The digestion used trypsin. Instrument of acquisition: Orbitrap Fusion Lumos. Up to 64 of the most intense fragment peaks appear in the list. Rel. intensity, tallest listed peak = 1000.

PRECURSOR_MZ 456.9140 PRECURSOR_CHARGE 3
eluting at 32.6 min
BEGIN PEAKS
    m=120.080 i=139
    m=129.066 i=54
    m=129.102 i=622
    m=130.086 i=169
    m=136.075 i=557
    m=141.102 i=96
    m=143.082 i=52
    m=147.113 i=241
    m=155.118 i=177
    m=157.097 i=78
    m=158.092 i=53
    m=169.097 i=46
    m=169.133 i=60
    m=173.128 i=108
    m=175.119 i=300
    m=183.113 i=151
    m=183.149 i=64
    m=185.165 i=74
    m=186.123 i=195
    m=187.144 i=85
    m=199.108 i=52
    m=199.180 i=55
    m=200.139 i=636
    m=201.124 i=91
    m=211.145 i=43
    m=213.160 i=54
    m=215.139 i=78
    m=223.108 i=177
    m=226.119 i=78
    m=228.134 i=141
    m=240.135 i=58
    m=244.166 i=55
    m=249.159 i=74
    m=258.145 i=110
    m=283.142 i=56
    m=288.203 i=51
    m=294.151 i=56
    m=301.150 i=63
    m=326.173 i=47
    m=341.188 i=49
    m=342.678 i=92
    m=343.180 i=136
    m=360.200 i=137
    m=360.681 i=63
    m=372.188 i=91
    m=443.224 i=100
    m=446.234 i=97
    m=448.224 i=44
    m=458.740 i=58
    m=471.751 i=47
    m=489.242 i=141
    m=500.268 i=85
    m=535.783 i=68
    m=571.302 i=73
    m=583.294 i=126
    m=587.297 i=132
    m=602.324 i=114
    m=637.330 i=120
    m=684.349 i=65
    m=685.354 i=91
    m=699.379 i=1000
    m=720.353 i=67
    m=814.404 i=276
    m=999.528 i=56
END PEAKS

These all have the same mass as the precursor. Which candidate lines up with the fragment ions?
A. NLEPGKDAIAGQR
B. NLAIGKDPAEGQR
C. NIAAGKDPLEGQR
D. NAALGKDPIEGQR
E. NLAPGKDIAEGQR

It's C: NIAAGKDPLEGQR. The counts of b and y ions that match are 4 for A, 6 for B, 12 for C, 9 for D and 7 for E.

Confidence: 0.99
Annotation: 158.092 y1-NH3+, 175.119 y1+, 200.139 a2+, 228.134 b2+, 301.150 internal GKD, 326.173 internal DPL, 341.188 y6-H2O++, 360.200 y3+, 372.188 internal AGKD, 471.751 y8++, 489.242 y4+, 500.268 y9++, 535.783 y10++, 571.302 y11++, 602.324 y5+, 699.379 y6+, 814.404 y7+, 999.528 y9+